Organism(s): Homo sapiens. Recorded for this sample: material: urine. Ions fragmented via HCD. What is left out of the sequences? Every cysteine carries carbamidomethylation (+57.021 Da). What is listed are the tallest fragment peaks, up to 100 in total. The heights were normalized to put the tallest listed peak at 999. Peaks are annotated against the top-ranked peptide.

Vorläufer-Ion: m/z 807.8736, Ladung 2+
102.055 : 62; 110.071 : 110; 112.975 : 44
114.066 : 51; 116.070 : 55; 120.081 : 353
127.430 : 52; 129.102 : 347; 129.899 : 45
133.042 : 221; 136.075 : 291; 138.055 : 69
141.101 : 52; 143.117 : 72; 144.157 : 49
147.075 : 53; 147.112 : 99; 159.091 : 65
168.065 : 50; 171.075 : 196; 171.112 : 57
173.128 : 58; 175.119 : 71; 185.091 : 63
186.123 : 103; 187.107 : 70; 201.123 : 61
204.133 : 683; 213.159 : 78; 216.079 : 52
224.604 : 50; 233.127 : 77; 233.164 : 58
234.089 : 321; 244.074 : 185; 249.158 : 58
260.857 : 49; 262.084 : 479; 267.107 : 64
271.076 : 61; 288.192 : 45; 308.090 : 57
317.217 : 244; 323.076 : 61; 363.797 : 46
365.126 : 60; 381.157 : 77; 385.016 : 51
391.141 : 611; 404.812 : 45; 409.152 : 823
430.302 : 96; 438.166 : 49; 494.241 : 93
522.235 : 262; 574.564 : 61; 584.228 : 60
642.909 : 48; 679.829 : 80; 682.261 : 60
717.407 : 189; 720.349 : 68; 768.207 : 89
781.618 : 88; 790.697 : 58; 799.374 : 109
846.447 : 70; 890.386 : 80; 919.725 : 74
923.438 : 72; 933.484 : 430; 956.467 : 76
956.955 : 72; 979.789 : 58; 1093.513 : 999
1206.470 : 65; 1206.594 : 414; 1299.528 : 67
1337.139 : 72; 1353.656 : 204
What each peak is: y1 +K (147.112), y2 +G (204.133), y3 +I (317.217), y4 +L (430.302), y7 +GTE (717.407), y8 +E (846.447), y9 +S (933.484), y10 +C (1093.513), y11 +I (1206.594), y12 +F (1353.656), b2 +CT (262.084), b3 +F (409.152), b4 +I (522.235), b5 +C (682.261), y1-H2O (129.102), y2-H2O (186.123), y2-NH3 (187.107), b2-H2O (244.074), b3-H2O (391.141), a1 (133.042), a2 (234.089), a3 (381.157), a4 (494.241), internal IG-CO (143.117), internal IG (171.112), Imm-E (102.055), Imm-F (120.081)
Putative peptide: CTFICSEGTELIGK (99%)
Modified residues: only the fixed ones | Molecular formula: C68H111N17O24S2 | Theoretical neutral mass: 1613.7429 Da | Precursor error: -6.4 ppm | Stretches of unproven order: C1-T2, G8-E10